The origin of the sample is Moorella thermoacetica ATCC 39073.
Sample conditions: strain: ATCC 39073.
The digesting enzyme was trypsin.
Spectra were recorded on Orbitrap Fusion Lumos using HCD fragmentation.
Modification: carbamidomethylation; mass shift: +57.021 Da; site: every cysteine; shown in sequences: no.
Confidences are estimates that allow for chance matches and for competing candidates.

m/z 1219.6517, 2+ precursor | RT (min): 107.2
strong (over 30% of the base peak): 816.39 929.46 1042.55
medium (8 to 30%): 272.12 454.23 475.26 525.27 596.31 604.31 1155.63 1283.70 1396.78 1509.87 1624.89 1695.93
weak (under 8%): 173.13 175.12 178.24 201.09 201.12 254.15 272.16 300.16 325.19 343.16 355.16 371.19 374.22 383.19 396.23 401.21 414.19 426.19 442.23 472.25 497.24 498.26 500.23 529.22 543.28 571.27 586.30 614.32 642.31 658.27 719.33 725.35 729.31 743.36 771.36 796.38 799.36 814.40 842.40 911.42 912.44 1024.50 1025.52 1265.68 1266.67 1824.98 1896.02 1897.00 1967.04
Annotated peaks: 175.12 y1, 374.22 y3, 475.26 y4, 604.31 y5, 719.33 y6, 816.39 y7, 929.46 y8, 1042.55 y9, 1155.63 y10, 1283.70 y11, 1396.78 y12, 1509.87 y13, 1624.89 y14, 1695.93 y15, 1824.98 y16, 1896.02 y17, 1967.04 y18, 201.12 b2, 272.16 b3, 401.21 b4, 543.28 b6, 614.32 b7, 743.36 b8, 814.40 b9, 799.36 y7-NH3, 912.44 y8-NH3, 1025.52 y9-NH3, 1265.68 y11-H2O, 1266.67 y11-NH3, 254.15 b3-H2O, 383.19 b4-H2O, 454.23 b5-H2O, 525.27 b6-H2O, 596.31 b7-H2O, 725.35 b8-H2O, 796.38 b9-H2O, 1024.50 b11-H2O, 173.13 a2, 201.09 internal AE, 272.12 internal AEA, 300.16 internal VAE, 343.16 internal AEAA, 371.19 internal VAEA
Peptide call: TVAEAAAEADIIQILLPDETQAR 0.90
Modified residues: none
Elemental formula: C105H176N28O38
Calculated monoisotopic mass: 2437.2700 Da
Precursor mass error: +7.7 ppm
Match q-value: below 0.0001
Residues the ladder does not order: T1-V2, Q21-A22